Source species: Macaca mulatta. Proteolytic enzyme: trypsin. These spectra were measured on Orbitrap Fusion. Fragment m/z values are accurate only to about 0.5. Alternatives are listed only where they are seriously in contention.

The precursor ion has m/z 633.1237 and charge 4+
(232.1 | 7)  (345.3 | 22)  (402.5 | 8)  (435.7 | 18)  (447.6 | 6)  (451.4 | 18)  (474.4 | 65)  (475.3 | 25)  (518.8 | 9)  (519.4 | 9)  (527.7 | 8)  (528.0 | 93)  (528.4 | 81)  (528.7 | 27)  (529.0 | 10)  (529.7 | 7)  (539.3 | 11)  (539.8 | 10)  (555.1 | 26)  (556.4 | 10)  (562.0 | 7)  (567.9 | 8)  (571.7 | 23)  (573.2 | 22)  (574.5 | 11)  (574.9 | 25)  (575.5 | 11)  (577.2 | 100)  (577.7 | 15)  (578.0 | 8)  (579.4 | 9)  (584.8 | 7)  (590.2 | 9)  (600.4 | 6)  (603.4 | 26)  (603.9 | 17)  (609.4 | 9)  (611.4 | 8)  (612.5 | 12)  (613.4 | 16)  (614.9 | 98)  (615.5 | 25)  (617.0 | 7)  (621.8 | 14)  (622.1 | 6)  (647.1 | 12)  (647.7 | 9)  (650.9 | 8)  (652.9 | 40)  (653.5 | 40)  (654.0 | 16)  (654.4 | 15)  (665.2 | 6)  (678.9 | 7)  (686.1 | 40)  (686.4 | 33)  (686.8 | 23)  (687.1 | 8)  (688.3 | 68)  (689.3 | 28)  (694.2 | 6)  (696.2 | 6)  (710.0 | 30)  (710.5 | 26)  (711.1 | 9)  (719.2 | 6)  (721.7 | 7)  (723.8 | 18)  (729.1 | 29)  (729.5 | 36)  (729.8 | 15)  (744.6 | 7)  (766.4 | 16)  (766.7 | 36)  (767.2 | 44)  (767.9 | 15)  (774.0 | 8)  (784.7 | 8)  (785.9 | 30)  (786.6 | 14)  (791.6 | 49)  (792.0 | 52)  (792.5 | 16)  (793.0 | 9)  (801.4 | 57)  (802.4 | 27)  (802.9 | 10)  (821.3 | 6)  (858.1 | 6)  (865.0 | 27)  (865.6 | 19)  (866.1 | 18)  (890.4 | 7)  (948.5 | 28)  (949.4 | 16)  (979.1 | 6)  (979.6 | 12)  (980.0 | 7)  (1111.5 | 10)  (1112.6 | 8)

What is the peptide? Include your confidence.
[+304.2071]-K[+304.2071]QIVAGVNYFLDVELGR
Confidence: 99%

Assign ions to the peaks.
232.1 = y2 | 345.3 = y3 | 474.4 = y4 | 475.3 = y4+i | 539.3 = b4²⁺ | 556.4 = y9²⁺ or y5-NH3 | 573.2 = y5 | 574.9 = b5²⁺ | 603.4 = b6²⁺ | 613.4 = y10²⁺ | 652.9 = b7²⁺ | 688.3 = y6 | 689.3 = y6+i | 710.0 = b8²⁺ | 791.6 = b9²⁺ | 801.4 = y7 | 802.4 = y7+i | 865.0 = b10²⁺ | 865.6 = b2 | 948.5 = y8 | 949.4 = y8+i | 979.1 = b12²⁺ | 1111.5 = y9 | 1112.6 = y9+i

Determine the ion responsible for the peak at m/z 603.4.
The peak at m/z 603.4 is assigned to b6²⁺, which represents the first 6 residues (KQIVAG), charge 2+.

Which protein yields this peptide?
Cystatin-C (CST3, O19092), residues 80 to 96.

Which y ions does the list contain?
y2, y3, y4, y5, y6, y7, y8, y9 and y10.